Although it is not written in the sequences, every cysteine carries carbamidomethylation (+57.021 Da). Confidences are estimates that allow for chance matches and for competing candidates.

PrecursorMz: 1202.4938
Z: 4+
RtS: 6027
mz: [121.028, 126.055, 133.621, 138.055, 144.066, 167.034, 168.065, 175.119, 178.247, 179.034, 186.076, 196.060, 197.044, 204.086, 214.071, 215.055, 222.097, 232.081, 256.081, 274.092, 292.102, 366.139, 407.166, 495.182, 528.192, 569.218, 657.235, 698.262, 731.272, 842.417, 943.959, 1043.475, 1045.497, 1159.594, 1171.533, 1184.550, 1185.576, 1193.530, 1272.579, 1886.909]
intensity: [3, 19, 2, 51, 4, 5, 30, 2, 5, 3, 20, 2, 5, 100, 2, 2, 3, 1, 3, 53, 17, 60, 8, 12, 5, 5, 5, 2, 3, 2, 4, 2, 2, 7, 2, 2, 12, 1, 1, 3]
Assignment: LANLTQGEDQYYLR with an N-glycan of about 3123 Da, composition not settled - 0.90
Fragment annotation: HexNAc fragment (138.055), HexNAc fragment (144.066), HexNAc-2H2O (168.065), y1 (175.119), HexNAc-H2O (186.076), HexNAc (204.086), NeuAc-H2O (274.092), NeuAc (292.102), HexHexNAc (366.139), Hex2HexNAc (528.192), HexHexNAcNeuAc (657.235), Y0^2+ (842.417), Y1^2+ (943.959), y8 (1043.475), Y2^2+ (1045.497), y9 (1171.533), y10 (1272.579), Y1 (1886.909)

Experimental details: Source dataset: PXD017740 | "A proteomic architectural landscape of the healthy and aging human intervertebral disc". Species: Homo sapiens. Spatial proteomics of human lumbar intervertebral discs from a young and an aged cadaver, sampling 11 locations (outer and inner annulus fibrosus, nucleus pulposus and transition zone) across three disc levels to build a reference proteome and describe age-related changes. Sample details: material: intervertebral disc; extract: 4M guanidine hydrochloride extract, tryptic peptides; fraction: high pH reversed-phase fraction 2. Digest: trypsin. Run on Orbitrap Fusion Lumos, fragmented with HCD.